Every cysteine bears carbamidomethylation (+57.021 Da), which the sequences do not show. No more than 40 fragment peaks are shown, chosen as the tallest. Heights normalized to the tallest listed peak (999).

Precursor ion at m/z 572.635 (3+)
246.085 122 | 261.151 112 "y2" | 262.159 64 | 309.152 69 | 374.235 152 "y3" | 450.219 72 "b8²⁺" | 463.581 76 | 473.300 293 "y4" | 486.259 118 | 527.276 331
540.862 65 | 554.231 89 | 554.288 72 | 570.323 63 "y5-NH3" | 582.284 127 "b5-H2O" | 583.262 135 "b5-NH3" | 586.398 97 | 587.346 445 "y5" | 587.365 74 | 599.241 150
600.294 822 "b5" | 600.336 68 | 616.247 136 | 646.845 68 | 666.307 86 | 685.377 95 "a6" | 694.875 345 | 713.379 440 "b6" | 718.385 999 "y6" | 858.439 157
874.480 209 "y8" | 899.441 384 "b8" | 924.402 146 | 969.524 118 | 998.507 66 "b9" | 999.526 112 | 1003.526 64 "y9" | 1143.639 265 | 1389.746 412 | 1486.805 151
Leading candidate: KENLDIEGVMNVLNK
Reliability: 99%
Also possible: n/a
Elemental formula: C73H126N20O25S; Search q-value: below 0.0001; Neutral mass: 1714.883 Da

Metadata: Digested with trypsin.